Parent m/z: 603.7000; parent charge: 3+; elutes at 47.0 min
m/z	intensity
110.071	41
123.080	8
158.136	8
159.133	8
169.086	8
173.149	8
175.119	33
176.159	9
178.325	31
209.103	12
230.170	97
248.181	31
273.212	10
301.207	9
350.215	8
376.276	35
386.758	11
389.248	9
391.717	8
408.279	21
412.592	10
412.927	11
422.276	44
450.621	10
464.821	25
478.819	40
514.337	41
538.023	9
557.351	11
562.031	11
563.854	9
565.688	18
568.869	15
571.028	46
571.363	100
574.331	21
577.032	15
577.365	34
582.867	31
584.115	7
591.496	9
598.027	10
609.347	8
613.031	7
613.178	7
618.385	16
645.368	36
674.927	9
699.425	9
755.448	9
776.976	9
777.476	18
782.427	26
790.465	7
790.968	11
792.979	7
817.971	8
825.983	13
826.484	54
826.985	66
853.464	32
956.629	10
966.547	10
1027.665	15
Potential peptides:
1. (+229.16)-AK(+229.16)NALAHALQSAR (confidence 99%)
Modifications: a TMT 6/10/11-plex tag on the N-terminus and a TMT 6/10/11-plex tag on K2
Mass error: -0.3 ppm
Bond coverage: 9 of 12
Observed mass: 1808.078 Da
Identified fragments: 230.170 [whole tag]; 422.276 [b4^2+]; 514.337 [b6^2+]; 110.071 [imm H]; 478.819 [b5^2+]; 645.368 [y6]; 175.119 [y1]; 853.464 [y8]; 582.867 [b7^2+]; 782.427 [y7]; 574.331 [y5]; 618.385 [b8^2+]; 1027.665 [b6]; 386.758 [b3^2+]; 966.547 [y9]; 956.629 [b5]; 598.027 [prec-NH3^3+]; 273.212 [a1]; 674.927 [b9^2+]; 301.207 [b1]; 391.717 [y7^2+]

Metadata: Sample organism: Mus musculus. Recorded for this sample: strain: C57BL/6J; material: quadriceps muscle; extract: TiO2 phosphopeptide enrichment (acetyl-lysine flow-through); sex: male; mixed groups: young, aged, aged + Corylin, pooled reference. For digestion, trypsin was used. The peptides were measured on Orbitrap Fusion Lumos.